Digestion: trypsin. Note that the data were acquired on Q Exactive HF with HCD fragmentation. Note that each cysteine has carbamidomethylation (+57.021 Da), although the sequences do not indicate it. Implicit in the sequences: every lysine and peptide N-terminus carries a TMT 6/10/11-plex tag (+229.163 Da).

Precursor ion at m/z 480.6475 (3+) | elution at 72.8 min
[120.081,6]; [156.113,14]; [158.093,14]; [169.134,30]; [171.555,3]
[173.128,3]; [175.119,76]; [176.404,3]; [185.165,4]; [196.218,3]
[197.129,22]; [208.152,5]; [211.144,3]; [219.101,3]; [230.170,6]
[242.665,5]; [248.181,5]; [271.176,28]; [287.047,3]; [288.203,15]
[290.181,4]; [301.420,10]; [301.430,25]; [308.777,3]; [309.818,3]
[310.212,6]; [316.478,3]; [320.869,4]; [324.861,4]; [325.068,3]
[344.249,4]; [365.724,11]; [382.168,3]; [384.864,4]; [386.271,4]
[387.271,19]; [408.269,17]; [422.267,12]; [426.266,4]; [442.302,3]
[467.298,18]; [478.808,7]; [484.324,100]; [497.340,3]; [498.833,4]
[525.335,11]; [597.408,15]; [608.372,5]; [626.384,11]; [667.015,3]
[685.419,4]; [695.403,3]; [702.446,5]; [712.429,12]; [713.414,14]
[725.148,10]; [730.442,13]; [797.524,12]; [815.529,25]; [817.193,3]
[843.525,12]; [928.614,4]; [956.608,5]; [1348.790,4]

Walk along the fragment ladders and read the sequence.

From precursor m/z 480.6475 and charge 3+, the neutral mass comes to 1438.921 Da.

y series, C-terminal residue first, counted from water plus a proton (19.018):
y1 175.119: +156.101 = R
y2 288.203: +113.084 = L/I
y3 387.271: +99.068 = V
y4 484.324: +97.053 = P
y5 597.408: +113.084 = L/I
y7 797.524: +200.116 = a gap that could be L/I + S, or T + V
Going from the last y ion to the whole peptide (MH+): 642.40 = a gap, left open

Take a proton (1.007) as the start and read the b series from the N-terminus:
b1 386.271: +385.264 = R with the terminal +229.16
b? 730.442: +344.171 = a gap, left open
b? 843.525: +113.083 = L/I
b? 956.608: +113.083 = L/I

Between the cleavages of b 386.271 and y 797.524, by the precursor mass: 257.14 = a gap that could be R + T
Between the cleavages of b 730.442 and y 797.524, by the precursor mass: 87.03 = S

These singly charged ions give only part of the sequence: R[gap 257.14]SLLPVLR. I and L are not distinguished.

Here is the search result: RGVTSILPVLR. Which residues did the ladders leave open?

257.14 = GVT (calculated 257.138)
Total: 1438.919 Da calculated, 1438.921 Da from the precursor.

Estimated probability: 99%
Peak labels:
ion	m/z
y_1	175.119
y_2	288.203
y_3	387.271
y_4	484.324
y_4²⁺	242.665
y_5	597.408
y_7	797.524
b_1	386.271
b_5	730.442
b_5²⁺	365.724
b_6	843.525
b_6²⁺	422.267
b_7	956.608
b_7²⁺	478.808
y_1-NH3	158.093
y_2-NH3	271.176
y_4-NH3	467.298
b_2-NH3	426.266
b_3-NH3	525.335
b_4-NH3	626.384
b_5-H2O	712.429
b_5-NH3	713.414
a_5	702.446
a_6	815.529
a_7	928.614
PV-CO internal	169.134
PV internal	197.129
LP internal	211.144
LPV internal	310.212
cleaved tag	230.170